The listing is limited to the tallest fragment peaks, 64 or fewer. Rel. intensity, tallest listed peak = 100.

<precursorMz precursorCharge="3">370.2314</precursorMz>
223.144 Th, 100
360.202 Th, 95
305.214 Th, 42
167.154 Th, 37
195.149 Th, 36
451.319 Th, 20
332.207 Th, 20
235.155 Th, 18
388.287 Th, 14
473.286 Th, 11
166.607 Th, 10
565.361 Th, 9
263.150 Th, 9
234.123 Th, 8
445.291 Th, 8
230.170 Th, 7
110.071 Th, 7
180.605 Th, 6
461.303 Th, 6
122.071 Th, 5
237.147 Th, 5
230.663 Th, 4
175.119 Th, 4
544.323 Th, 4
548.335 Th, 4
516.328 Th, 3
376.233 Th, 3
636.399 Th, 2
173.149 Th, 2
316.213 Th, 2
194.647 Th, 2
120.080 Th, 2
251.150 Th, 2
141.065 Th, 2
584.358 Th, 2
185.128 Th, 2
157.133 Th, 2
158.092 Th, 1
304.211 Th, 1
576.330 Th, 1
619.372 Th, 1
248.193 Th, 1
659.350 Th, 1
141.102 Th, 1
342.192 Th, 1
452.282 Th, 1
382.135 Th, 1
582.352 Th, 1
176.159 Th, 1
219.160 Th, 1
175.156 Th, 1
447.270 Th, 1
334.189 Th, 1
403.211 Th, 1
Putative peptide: [+304.2071]-FIIANAR
ID confidence: 30%
Competing matches: [+304.2071]-FLLANAR - 30%
Ion assignments, taking the likeliest candidate:
| m/z | ion |
|---|---|
| 120.080 | imm F |
| 158.092 | y1-NH3 |
| 175.119 | y1 |
| 180.605 | y3²⁺ |
| 305.214 | cleaved tag |
| 342.192 | y3-H2O |
| 360.202 | y3 |
| 452.282 | b1 |
| 544.323 | y5 |
| 565.361 | b2 |

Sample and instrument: Taxonomy: Mus musculus. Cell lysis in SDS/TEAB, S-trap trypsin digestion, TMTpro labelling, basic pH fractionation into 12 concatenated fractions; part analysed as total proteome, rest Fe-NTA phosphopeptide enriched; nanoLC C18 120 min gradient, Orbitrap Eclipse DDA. Recorded for this sample: material: chondrocytes; extract: total protein (unenriched); fraction: 10. Digestion was done with trypsin.